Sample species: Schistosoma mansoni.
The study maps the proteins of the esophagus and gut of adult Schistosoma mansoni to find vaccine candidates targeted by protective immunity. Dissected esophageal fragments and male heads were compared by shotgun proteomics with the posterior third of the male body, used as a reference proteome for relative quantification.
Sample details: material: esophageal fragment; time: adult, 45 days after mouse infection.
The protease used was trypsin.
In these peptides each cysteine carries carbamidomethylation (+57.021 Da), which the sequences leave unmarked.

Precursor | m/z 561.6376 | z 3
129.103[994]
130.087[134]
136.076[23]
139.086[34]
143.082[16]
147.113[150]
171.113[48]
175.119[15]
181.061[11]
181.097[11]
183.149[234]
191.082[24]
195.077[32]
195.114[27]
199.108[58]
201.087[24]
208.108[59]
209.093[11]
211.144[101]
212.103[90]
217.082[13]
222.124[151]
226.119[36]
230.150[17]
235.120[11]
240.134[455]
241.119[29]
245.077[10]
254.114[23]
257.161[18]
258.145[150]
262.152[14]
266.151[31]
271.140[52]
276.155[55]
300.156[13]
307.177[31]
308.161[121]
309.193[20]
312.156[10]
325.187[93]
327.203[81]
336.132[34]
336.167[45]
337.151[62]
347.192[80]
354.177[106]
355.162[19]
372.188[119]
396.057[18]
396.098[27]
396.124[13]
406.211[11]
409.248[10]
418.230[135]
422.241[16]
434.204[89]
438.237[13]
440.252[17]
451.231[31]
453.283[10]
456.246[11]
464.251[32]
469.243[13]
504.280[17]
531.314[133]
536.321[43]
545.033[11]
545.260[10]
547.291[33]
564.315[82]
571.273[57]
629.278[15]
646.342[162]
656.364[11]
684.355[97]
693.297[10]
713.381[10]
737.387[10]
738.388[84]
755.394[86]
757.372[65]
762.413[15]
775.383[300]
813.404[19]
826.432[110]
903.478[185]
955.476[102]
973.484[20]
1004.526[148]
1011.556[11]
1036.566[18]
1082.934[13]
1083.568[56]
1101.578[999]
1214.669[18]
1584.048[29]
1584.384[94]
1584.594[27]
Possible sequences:
- EKNPLPTKEDIAAEK (confident)
Molecular formula: C73H123N19O26 | Precursor error: +1.4 ppm | Intensity explained: 76% | Backbone bonds with an ion: 13 of 14 | Species: Schistosoma mansoni | Neutral mass: 1681.891 Da
Fragment assignments: 129.103 y(1)-H2O, 130.087 y(1)-NH3, 143.082 internal AA, 147.113 y(1), 171.113 internal PT-CO, 181.097 internal PT-H2O, 183.149 internal PL-CO, 199.108 internal PT, 201.087 internal AE, 211.144 internal PL, 212.103 internal NP, 217.082 internal ED-CO, 226.119 b(4)-H2O 2+, 230.150 a(2), 240.134 b(2)-H2O, 241.119 b(2)-NH3, 245.077 internal ED, 258.145 b(2), 276.155 y(2), 300.156 internal DIA, 309.193 internal PTK-H2O, 325.187 internal NPL, 327.203 internal PTK, 347.192 y(3), 354.177 b(3)-H2O, 355.162 b(3)-NH3, 372.188 b(3), 409.248 internal PLPT, 418.230 y(4), 422.241 internal NPLP, 451.231 b(4)-H2O, 453.283 internal KNPL, 456.246 internal PTKE, 469.243 b(4), 531.314 y(5), 564.315 b(5)-H2O, 571.273 internal PTKED, 646.342 y(6), 656.364 y(12) 2+, 684.355 internal PTKEDI, 713.381 y(13) 2+, 757.372 y(7)-H2O, 762.413 b(7)-H2O, 775.383 y(7), 903.478 y(8), 1004.526 y(9), 1083.568 y(10)-H2O, 1101.578 y(10), 1214.669 y(11)